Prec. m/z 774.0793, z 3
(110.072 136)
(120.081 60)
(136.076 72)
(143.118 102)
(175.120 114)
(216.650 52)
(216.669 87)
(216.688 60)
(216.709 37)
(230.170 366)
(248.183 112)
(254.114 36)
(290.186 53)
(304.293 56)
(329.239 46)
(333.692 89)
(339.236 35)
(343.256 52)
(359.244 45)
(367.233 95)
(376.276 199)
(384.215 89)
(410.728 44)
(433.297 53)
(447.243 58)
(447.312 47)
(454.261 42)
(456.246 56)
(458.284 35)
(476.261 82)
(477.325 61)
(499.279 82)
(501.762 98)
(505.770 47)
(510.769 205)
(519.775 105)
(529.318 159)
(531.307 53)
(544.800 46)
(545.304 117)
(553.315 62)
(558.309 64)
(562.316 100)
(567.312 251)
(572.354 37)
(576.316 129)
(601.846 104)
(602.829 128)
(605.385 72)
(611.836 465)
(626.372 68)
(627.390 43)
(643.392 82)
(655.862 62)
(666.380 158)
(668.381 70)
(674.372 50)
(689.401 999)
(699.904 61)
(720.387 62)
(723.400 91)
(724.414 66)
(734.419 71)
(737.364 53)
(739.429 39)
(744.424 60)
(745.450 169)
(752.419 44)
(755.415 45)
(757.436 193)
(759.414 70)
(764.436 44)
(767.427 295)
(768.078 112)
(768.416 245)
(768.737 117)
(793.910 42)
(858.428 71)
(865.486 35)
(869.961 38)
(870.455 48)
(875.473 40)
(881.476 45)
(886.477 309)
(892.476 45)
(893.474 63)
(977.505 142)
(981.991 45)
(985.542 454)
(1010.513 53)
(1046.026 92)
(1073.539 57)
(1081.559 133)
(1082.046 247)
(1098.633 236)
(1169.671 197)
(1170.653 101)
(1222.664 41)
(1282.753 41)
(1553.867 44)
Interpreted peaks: 230.170 = cleaved tag | 768.416 = prec-NH3+++ | 376.276 = y1 | 977.505 = y15++ | 110.072 = imm(H) | 768.078 = prec-H2O+++ | 367.233 = b1 | 605.385 = y3 | 734.419 = y4 | 858.428 = b13++ | 655.862 = y9++ | 720.387 = y10++ | 477.325 = y2 | 737.364 = b11++ | 1010.513 = b7 | 359.244 = y1-NH3 | 881.476 = b6 | 752.419 = b5 | 793.910 = b12++ | 454.261 = b2 | 869.961 = y13++ | 339.236 = a1
Candidate: (tmt)-HSQAVEELAEQLEQTK(tmt), carrying a sodium ion in place of a proton (+21.982 Da) at an undetermined site (fair, 75%)
Precursor neutral mass: 2319.216 Da

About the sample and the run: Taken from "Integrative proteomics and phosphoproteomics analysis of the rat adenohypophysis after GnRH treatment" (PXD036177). Source species: Rattus norvegicus. Experimental condition: material: adenohypophysis; multiplexed conditions: negative control and GnRH (gonadorelin) treated. Digested with trypsin. Fragmentation: HCD; instrument: Q Exactive HF.